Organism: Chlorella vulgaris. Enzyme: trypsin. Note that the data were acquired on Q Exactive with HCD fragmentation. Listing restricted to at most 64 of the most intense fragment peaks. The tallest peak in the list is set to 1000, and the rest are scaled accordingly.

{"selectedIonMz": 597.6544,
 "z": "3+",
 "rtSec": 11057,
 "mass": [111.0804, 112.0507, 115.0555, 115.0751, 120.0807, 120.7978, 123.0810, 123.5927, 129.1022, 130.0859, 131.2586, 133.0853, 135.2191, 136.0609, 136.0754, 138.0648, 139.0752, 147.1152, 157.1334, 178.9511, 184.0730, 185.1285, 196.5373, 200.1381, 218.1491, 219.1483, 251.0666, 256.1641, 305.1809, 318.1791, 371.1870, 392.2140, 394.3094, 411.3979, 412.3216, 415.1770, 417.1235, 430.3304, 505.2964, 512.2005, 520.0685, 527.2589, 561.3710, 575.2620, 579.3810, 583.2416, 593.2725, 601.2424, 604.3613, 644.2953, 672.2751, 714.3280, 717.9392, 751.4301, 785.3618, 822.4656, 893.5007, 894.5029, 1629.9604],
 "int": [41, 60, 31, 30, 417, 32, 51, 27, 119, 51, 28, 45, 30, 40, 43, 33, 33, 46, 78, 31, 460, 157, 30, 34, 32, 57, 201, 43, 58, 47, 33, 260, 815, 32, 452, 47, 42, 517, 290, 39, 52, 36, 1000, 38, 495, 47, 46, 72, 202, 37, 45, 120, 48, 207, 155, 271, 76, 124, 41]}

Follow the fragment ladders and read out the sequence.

Taking the precursor at m/z 597.6544 with its charge of 3+, we get a neutral mass of 1789.941 Da.

y fragments, read from the C-terminus, starting with one water and one proton (19.018):
y1 147.1152: +128.0974 = K
y2 218.1491: +71.0339 = A
y3 305.1809: +87.0318 = S
y4 392.2140: +87.0331 = S
y5 505.2964: +113.0824 = L/I
y6 604.3613: +99.0649 = V
y7 751.4301: +147.0688 = F
y8 822.4656: +71.0355 = A
y9 893.5007: +71.0351 = A
From the last y ion up to MH+: 897.45 = an unread stretch

Here is the b series, read from the N-terminus and starting from a proton (1.007):
b2 185.1285: +184.1212 = a mass that would fit A + L/I
b4 415.1770: +230.0485 = a mass that would fit D + D
b 714.3280: +299.1510 = a mass that would fit L/I + W
b 785.3618: +71.0338 = A

Joining the ladders at b 785.3618 and y 893.5007: 113.09 = L/I

So far the sequence reads (184.1212 Da)(230.0485 Da)(299.1510 Da)ALAAFVLSSAK, with masses in place of the unread parts. Any L could be I.

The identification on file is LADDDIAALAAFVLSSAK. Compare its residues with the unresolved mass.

- LA: calculated 184.121, observed 184.1212
- DD: calculated 230.054, observed 230.0485
- DIA: calculated 299.148, observed 299.1510
The whole peptide comes to 1789.946 Da, against 1789.941 measured.

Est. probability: 98%
Assigned peaks:
ion	m/z
imm. F	120.0807
y1-H2O	129.1022
y1-NH3	130.0859
y1	147.1152
a2	157.1334
b2	185.1285
y2-H2O	200.1381
y2	218.1491
internal IAA	256.1641
y3	305.1809
internal AFV	318.1791
y4	392.2140
b4	415.1770
internal ADDD	417.1235
y5	505.2964
b5-H2O	512.2005
y6	604.3613
b7	714.3280
y7	751.4301
b8	785.3618
y8	822.4656
y9	893.5007